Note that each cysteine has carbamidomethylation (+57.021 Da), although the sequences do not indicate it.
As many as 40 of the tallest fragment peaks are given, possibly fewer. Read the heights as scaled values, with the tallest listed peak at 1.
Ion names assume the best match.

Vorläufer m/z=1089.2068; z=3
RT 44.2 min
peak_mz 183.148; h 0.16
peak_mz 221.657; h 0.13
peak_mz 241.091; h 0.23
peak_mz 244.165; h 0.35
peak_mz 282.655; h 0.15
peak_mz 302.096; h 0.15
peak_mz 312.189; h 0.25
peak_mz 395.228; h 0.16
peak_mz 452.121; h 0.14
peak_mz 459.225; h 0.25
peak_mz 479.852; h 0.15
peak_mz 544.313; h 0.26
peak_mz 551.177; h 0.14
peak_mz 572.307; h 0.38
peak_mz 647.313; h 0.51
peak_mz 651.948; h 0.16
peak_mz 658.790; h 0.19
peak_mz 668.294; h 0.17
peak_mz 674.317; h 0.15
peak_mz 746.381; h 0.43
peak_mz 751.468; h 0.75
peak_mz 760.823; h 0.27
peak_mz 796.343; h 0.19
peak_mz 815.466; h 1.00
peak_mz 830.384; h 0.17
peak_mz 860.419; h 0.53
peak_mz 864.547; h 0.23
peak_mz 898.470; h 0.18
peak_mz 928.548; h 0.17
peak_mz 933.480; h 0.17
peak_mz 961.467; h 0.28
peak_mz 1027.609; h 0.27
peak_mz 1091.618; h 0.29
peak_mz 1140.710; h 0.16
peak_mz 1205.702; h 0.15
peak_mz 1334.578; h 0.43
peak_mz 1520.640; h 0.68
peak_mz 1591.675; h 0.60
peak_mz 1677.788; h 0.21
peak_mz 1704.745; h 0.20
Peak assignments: {"y2": 244.17, "int. DAD": 302.10, "int. PLT": 312.19, "int. PLTM[Oxidation]": 459.23, "int. PLTM[Oxidation]L": 572.31, "b5": 647.31, "b11-H2O(2+)": 658.79, "b6": 746.38, "y7-CH4SO": 751.47, "b13(2+)": 760.82, "b14(2+)": 796.34, "y7": 815.47, "b7": 860.42, "y8-CH4SO": 864.55, "y8": 928.55, "a8": 933.48, "b8": 961.47, "y9-CH4SO": 1027.61, "y9": 1091.62, "b11": 1334.58, "b13": 1520.64, "b14": 1591.68, "b15": 1704.75}
Plausible peptides:
- VRFEDVNTEEDADAIVGNSIYLPLTM[Oxidation]LPK | very likely
Modifications: oxidation on M26 | Chemical formula: C144H229N35O49S | Cleavages seen: 12 of 28 | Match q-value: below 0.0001 | Order taken from the database: V1-D5, E9-D11, A12-D13, V16-I20, P23-L27, P28-K29

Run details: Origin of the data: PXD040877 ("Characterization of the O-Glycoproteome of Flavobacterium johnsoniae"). Species: Flavobacterium johnsoniae UW101. Recorded for this sample: strain: UW101; material: soluble fraction; extract: SDS-PAGE gel bands, trypsin digest. Cleavage enzyme: trypsin. Mass spectrometer used: Orbitrap Fusion Lumos.